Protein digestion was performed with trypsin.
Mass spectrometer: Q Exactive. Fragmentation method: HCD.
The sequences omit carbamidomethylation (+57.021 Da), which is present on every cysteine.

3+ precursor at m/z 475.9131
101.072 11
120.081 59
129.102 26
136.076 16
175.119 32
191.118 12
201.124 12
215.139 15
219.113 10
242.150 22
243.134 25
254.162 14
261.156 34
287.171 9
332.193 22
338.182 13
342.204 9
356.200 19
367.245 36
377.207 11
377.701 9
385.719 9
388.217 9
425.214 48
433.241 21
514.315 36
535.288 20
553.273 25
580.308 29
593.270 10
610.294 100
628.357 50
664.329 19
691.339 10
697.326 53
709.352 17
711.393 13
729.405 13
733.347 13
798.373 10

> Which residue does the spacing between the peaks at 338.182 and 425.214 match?
That is a gap of 87.032, so it matches serine (S) (residue mass 87.032).

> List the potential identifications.
RPLFNTSGQSYR
Confidence in the match: 99%
Alternatives: nothing close

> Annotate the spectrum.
{"175.119": "y1 +R", "338.182": "y2 +Y", "425.214": "y3 +S", "553.273": "y4 +Q", "610.294": "y5 +G", "697.326": "y6 +S", "798.373": "y7 +T", "254.162": "b2 +RP", "367.245": "b3 +L", "514.315": "b4 +F", "628.357": "b5 +N", "729.405": "b6 +T", "593.270": "y5-NH3", "711.393": "b6-H2O", "356.200": "b6-H2O^2", "101.072": "Q immonium", "120.081": "F immonium", "136.076": "Y immonium"}